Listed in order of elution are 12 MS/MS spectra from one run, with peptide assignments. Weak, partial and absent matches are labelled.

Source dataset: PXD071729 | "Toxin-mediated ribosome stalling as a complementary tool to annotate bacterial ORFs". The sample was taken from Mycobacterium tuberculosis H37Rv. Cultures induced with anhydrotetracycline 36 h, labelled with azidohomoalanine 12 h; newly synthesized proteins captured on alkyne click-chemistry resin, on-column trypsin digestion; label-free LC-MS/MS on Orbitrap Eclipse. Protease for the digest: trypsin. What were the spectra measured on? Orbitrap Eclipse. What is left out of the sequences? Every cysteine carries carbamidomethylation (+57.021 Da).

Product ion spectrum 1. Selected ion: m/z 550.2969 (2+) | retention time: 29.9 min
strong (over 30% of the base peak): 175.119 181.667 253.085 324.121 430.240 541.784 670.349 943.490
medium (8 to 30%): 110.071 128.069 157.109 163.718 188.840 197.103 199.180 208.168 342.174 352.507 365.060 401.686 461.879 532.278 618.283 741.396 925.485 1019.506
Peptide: RGEVVEAPSR
Match confidence: 90%
PTMs: none
Share of listed intensity explained: 51%
Residues the ladder does not order: G2-E6, P8-S9
Fragment annotation:
541.784 → p-17^2
670.349 → b6
175.119 → y1
430.240 → y4
943.490 → y9
741.396 → b7
342.174 → y3-17
925.485 → b9
197.103 → b2-17
157.109 → y1-18

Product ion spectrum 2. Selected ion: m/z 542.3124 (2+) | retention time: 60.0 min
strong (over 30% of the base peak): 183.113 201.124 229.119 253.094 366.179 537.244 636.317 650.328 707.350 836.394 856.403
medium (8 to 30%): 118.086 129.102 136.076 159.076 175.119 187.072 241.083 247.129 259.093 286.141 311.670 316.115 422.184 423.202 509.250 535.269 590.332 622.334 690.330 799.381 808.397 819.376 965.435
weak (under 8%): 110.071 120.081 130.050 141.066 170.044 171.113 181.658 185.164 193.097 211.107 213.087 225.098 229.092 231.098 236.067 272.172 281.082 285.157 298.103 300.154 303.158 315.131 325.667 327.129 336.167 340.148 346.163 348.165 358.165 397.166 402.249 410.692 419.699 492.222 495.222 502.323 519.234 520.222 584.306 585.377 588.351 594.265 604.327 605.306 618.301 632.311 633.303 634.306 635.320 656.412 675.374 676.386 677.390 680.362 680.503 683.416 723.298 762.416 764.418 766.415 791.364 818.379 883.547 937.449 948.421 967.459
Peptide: ADQLAPVITR
Match confidence: 90%
PTMs: none
Share of listed intensity explained: 6%
Residues the ladder does not order: A1-D2, P6-T9
Fragment annotation:
187.072 → b2
175.119 → y1
159.076 → a2
585.377 → y5
298.103 → b3-17
656.412 → y6
315.131 → b3
Likely co-fragmented peptide: DHIGNIGEEV [z=2] - y1 118.086, y2 247.129, b2 253.094, b3 366.179, b4 423.202, b5 537.244, b6 650.328, b7 707.350, b8 836.394, b9 965.435

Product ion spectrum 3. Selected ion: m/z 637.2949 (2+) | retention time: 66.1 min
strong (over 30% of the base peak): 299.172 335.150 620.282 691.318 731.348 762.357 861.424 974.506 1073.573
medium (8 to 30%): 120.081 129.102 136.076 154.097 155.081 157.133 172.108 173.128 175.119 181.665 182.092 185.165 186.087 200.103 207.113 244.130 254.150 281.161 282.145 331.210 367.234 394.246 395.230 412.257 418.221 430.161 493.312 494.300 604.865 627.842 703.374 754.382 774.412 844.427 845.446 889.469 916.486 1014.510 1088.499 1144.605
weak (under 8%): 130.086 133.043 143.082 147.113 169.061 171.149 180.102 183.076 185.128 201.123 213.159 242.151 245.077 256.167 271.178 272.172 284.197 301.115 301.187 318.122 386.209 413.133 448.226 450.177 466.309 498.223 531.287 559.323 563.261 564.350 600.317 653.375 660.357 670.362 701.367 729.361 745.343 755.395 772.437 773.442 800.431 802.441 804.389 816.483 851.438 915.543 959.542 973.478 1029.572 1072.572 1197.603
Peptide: GQDEIPTDWGR
Match confidence: 90%
PTMs: none
Share of listed intensity explained: 13%
Residues the ladder does not order: G1-Q2, P6-D8, W9-G10
Fragment annotation:
731.348 → y6
175.119 → y1
418.221 → y3
1088.499 → y9
844.427 → y7
186.087 → b2
430.161 → b4
973.478 → y8
301.115 → b3
169.061 → b2-17
413.133 → b4-17
Likely co-fragmented peptide: QAVIVAAGLDCR [z=2] - b2 200.103, b3 299.172, y2 335.150, b4 412.257, y3 450.177, y4 563.261, y5 620.282, y6 691.318, y7 762.357, y8 861.424, y9 974.506, y10 1073.573

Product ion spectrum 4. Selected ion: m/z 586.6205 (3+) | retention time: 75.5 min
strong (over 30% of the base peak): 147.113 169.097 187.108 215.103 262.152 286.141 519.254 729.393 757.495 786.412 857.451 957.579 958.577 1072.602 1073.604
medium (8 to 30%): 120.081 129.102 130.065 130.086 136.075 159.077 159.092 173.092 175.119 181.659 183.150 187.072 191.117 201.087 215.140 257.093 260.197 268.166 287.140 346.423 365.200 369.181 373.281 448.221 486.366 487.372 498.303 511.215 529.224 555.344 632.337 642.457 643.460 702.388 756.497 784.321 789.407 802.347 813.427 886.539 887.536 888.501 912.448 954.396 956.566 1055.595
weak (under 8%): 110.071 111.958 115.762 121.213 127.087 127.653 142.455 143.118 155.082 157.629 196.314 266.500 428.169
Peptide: WSPGDSATVAGPLAADSR
Match confidence: 99%
PTMs: none
Share of listed intensity explained: 19%
Residues the ladder does not order: W1-T8, A15-D16
Fragment annotation:
786.412 → y8
857.451 → y9
519.254 → y5
262.152 → y2
729.393 → y7
632.337 → y6
175.119 → y1
784.321 → b8-18
365.200 → y7^2
159.092 → immonium W
802.347 → b8
448.221 → y4

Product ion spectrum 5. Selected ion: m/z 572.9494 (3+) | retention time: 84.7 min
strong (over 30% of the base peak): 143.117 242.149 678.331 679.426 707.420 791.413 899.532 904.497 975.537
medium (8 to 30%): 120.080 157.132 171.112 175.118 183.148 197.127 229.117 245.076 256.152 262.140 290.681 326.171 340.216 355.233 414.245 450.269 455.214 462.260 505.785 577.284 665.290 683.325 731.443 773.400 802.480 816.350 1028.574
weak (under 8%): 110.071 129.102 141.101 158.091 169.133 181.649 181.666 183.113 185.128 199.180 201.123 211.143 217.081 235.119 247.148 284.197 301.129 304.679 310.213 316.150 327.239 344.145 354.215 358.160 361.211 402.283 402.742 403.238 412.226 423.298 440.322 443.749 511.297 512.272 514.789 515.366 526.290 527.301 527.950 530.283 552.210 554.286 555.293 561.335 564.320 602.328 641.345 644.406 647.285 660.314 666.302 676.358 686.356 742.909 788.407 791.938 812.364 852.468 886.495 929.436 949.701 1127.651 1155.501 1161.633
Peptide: HPDSDIFLDDVTVSR via the M+1 peak
Match confidence: 60%
Fragment annotation:
462.260 → y4
120.080 → immonium F
175.118 → y1
665.290 → b6
812.364 → b7
561.335 → y5
1155.501 → b10
676.358 → y6
235.119 → b2
552.210 → b5
110.071 → immonium H
647.285 → b6-18
158.091 → y1-17
Likely co-fragmented peptide: TGVRPPVPLDEVEPASEIVKR [z=4] - y3 402.283, b4 414.245, b5 511.297, y4 515.366, y5 644.406, b7 707.420, y6 731.443, y7 802.480, y8 899.532, y9 1028.574, b11 1161.633

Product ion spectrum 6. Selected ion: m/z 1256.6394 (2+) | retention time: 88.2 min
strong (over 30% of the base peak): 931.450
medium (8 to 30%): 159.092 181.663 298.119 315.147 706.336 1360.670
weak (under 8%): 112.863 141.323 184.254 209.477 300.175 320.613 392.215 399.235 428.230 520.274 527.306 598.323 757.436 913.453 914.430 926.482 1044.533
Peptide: VLWQAAGPDTISGATIPQGEQSTGK
Match confidence: 90%
PTMs: none
Share of listed intensity explained: 69%
Residues the ladder does not order: V1-W3, Q4-I11, S12-T15, P17-Q18, G19-E20, S22-K25
Fragment annotation:
931.450 → y9
315.147 → int(WQ)
159.092 → immonium W
706.336 → y7
1360.670 → y14
914.430 → y9-17
428.230 → int(LWQ)
1044.533 → y10
392.215 → y4
399.235 → b3
520.274 → y5

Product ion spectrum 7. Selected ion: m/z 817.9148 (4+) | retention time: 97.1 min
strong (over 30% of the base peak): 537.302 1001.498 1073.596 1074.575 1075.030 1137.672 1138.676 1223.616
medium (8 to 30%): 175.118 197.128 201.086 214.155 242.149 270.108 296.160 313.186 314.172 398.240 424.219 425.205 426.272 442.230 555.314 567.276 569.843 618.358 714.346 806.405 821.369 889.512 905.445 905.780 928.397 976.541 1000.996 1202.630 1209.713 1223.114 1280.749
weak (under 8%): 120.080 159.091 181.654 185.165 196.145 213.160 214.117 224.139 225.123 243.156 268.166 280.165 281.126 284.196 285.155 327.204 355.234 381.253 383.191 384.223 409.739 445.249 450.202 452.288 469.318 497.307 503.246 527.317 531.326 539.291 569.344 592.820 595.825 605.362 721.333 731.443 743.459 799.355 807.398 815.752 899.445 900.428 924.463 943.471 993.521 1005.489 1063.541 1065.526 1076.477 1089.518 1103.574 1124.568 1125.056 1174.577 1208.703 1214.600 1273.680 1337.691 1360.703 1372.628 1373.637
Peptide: QLAELPGDPTVFPGHWYSAEPSASLSEVKR
Match confidence: 99%
PTMs: none
Share of listed intensity explained: 53%
Residues the ladder does not order: Q1-L2, P6-D8, T10-F12, P13-Y17, E27-K29
Fragment annotation:
1073.596 → y10
537.302 → y10^2
1001.498 → y18^2 iso1
1223.616 → y22^2 iso1
905.780 → y25^3 iso1
270.108 → int(PGD)
1000.996 → y18^2
214.155 → a2
425.205 → b4-17
242.149 → b2
618.358 → y5
1223.114 → y22^2
442.230 → b4
313.186 → b3
889.512 → y8
905.445 → y25^3
424.219 → b4-18
976.541 → y9
567.276 → int(PGDPTV)
1202.630 → y11
296.160 → b3-17
806.405 → b8-18
175.118 → y1
314.172 → int(LAE)
555.314 → b5
731.443 → y6
1089.518 → b20-18^2
268.166 → int(LPG)
1360.703 → y13
1005.489 → b10-17
807.398 → b8-17
815.752 → y22^3
120.080 → immonium F
527.317 → a5
1273.680 → y12
1065.526 → y19-18^2
943.471 → y17-18^2
225.123 → b2-17
224.139 → b2-18
1214.600 → y22-17^2
1103.574 → b11-18
159.091 → immonium W
531.326 → y4
1174.577 → y21^2
383.191 → int(LPGD)
592.820 → y11-18^2
409.739 → y7^2
Likely co-fragmented peptide: LVAAAAPGQILAAAQLR [z=2] - b2 213.160, b3 284.196, b4 355.234, b5 426.272, b6 497.307, y11 1137.672

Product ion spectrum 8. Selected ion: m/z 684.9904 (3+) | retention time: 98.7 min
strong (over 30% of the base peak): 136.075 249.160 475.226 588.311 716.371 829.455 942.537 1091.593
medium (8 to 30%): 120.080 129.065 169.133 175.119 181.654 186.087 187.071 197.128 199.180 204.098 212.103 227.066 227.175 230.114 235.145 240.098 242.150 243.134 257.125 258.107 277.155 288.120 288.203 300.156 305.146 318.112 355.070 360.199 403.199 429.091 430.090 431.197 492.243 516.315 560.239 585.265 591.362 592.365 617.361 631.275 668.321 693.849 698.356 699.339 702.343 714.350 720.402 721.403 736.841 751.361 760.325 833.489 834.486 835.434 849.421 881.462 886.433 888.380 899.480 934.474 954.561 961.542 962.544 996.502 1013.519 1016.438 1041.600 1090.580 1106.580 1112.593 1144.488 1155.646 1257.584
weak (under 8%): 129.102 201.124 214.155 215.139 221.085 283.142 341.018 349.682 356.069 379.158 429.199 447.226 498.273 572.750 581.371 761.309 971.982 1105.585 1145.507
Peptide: MGELEAEQQQLQSYITQG
Match confidence: 99%
PTMs: none
Share of listed intensity explained: 19%
Residues the ladder does not order: M1-E3, S13-I15, Q17-G18
Fragment annotation:
136.075 → immonium Y
186.087 → y2-18
187.071 → y2-17
204.098 → y2
318.112 → b3
560.239 → b5
760.325 → b7
288.120 → y3-17
305.146 → y3
1144.488 → b10
631.275 → b6
1016.438 → b9
431.197 → b4
888.380 → b8
1257.584 → b11
668.321 → y6
403.199 → a4
Likely co-fragmented peptide: YLEQLEFGLVR [z=2] - y1 175.119, b2 277.155, y5 591.362, y6 720.402, y7 833.489, y8 961.542

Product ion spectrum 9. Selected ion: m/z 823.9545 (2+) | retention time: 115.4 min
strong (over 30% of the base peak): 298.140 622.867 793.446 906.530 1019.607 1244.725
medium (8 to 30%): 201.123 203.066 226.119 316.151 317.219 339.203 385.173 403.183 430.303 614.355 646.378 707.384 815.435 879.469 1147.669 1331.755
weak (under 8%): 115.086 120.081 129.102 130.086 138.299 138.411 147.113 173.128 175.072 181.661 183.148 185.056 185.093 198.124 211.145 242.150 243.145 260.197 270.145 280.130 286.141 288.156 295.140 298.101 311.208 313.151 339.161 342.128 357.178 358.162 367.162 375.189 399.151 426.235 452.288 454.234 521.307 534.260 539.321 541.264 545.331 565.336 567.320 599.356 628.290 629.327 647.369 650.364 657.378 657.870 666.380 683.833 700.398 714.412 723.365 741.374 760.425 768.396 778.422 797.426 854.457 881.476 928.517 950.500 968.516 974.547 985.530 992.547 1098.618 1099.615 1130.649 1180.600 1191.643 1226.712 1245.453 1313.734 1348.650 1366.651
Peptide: DSLSPQLLFTDLGLK
Match confidence: 99%
PTMs: none
Share of listed intensity explained: 81%
Residues the ladder does not order: D1-S2
Fragment annotation:
1244.725 → y11
1019.607 → y9
906.530 → y8
622.867 → y11^2
793.446 → y7
298.140 → b3-18
226.119 → int(PQ)
403.183 → b4
1331.755 → y12
646.378 → y6
339.203 → int(PQL)
430.303 → y4
316.151 → b3
1147.669 → y10
614.355 → y11-17^2
815.435 → p-17^2
203.066 → b2
385.173 → b4-18
317.219 → y3
201.123 → int(SL)
452.288 → int(PQLL)
545.331 → y5
426.235 → int(LSPQ)
1130.649 → y10-17
565.336 → y10-18^2
288.156 → a3
175.072 → a2
198.124 → int(PQ-28)
666.380 → y12^2
599.356 → int(PQLLF)
1226.712 → y11-18
147.113 → y1
173.128 → int(SL-28)
723.365 → b7-18
313.151 → int(SPQ)
120.081 → immonium F
286.141 → int(DLG)
375.189 → a4
185.093 → int(SP)
741.374 → b7
260.197 → y2
130.086 → y1-17
1313.734 → y12-18
129.102 → y1-18
854.457 → b8
714.412 → y13-17^2
242.150 → int(QL)
628.290 → b6
185.056 → b2-18
295.140 → int(SPQ-18)
657.870 → y12-17^2
657.378 → y12-18^2

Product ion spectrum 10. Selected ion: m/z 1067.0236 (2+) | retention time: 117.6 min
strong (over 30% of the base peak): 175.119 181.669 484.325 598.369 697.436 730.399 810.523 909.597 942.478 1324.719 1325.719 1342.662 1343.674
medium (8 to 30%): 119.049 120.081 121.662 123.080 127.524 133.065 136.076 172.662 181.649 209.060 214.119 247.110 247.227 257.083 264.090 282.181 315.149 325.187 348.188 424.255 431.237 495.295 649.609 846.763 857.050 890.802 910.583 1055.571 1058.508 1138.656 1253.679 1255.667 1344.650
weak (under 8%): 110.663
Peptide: QWDTFLSAELPDWLAANR
Match confidence: 90%
PTMs: none
Share of listed intensity explained: 27%
Residues the ladder does not order: Q1-W2, D3-L6, A8-E9, P11-D12, W13-L14, A15-N17
Fragment annotation:
942.478 → y8
1343.674 → y12 iso1
730.399 → y6
1342.662 → y12
175.119 → y1
1255.667 → y11
1055.571 → y9
1058.508 → p-17^2
315.149 → b2
431.237 → y4
120.081 → immonium F

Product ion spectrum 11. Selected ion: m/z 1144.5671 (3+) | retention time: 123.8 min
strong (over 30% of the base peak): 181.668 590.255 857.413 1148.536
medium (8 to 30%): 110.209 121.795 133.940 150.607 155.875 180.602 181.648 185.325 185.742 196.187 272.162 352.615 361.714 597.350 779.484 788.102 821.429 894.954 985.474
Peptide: TAVIASSVDELIAGLGEVADGDTVYQPAVGQDDR
Match confidence: 60%
Fragment annotation:
857.413 → y8
1148.536 → y10
590.255 → y5
272.162 → b3
985.474 → y9

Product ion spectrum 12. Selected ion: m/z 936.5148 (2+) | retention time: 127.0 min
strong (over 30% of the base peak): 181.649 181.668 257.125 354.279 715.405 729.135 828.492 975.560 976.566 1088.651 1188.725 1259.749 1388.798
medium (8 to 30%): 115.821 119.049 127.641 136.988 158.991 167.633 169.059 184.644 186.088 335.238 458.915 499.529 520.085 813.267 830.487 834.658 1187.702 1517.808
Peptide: GQAVEEAVLFLAEVAVAR
Match confidence: 90%
PTMs: none
Share of listed intensity explained: 40%
Residues the ladder does not order: G1-Q2, V4-A7, A12-R18
Fragment annotation:
1088.651 → y10
976.566 → y9 iso1
975.560 → y9
257.125 → b3
828.492 → y8
715.405 → y7
1187.702 → y11
169.059 → b2-17
186.088 → b2